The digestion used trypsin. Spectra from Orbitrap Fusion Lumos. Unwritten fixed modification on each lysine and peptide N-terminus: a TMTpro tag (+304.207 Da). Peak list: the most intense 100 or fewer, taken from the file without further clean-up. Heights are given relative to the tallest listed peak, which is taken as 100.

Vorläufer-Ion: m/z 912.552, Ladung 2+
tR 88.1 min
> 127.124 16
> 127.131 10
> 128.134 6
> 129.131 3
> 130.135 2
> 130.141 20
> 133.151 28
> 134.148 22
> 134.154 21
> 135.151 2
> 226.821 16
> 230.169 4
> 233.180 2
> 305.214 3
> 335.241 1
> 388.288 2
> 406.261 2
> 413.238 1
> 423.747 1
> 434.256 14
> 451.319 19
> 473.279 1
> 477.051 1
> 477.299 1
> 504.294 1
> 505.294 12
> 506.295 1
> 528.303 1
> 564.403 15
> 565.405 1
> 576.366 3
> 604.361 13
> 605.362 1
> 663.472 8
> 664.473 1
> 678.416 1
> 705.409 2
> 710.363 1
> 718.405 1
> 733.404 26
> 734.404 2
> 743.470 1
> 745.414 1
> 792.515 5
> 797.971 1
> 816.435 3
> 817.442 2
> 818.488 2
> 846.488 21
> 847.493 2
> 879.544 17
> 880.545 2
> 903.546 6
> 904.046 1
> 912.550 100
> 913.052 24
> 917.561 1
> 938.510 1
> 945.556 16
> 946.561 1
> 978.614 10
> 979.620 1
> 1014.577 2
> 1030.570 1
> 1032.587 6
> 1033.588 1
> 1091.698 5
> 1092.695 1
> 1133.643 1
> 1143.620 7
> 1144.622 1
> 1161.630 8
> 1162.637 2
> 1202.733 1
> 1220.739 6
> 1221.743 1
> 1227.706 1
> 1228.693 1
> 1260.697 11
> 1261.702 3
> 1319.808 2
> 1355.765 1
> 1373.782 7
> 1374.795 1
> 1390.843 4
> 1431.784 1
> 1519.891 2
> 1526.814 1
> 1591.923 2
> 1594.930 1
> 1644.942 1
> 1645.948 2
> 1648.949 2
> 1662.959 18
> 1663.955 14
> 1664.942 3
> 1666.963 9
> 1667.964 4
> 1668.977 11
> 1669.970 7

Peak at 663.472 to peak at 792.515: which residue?
A residue mass of 129.043, that of glutamate (E), matches the observed gap of 129.043.

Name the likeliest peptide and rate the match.
EAVEIVSEVLK (almost certain, 99%)

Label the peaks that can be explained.
prec++ at 912.550 | tag reporter at 133.151 | b4 at 733.404 | prec++ iso1 at 913.052 | tag reporter at 134.148 | b5 at 846.488 | tag reporter at 134.154 | tag reporter at 130.141 | y1 at 451.319 | y5 at 879.544 | b6 at 945.556 | tag reporter at 127.124 | y2 at 564.403 | b1 at 434.256 | b3 at 604.361 | b2 at 505.294 | b9 at 1260.697 | tag reporter at 127.131 | y6 at 978.614 | y3 at 663.472 | b8 at 1161.630 | b8-H2O at 1143.620 | b10 at 1373.782 | tag reporter at 128.134 | y8 at 1220.739 | b7 at 1032.587 | prec-H2O++ at 903.546 | y4 at 792.515 | y7 at 1091.698 | y10 at 1390.843 | tag reporter at 129.131 | cleaved tag at 305.214 | b9 iso1 at 1261.702 | a3 at 576.366 | b5 iso1 at 847.493 | a5 at 818.488 | b4 iso1 at 734.404 | a1 at 406.261 | y9 at 1319.808 | b8 iso1 at 1162.637 | tag reporter at 135.151 | a4 at 705.409 | tag reporter at 130.135 | y5 iso1 at 880.545 | b7-H2O at 1014.577 | b6 iso1 at 946.561 | b8-H2O iso1 at 1144.622 | a6 at 917.561 | a2 at 477.299 | y2 iso1 at 565.405 | y6 iso1 at 979.620 | b10 iso1 at 1374.795 | y3 iso1 at 664.473 | prec-H2O++ iso1 at 904.046 | b3 iso1 at 605.362 | y8 iso1 at 1221.743 | a8 at 1133.643 | y8-H2O at 1202.733 | b7 iso1 at 1033.588 | y7 iso1 at 1092.695 | internal-AVEI at 413.238 | b10-H2O at 1355.765 | b2 iso1 at 506.295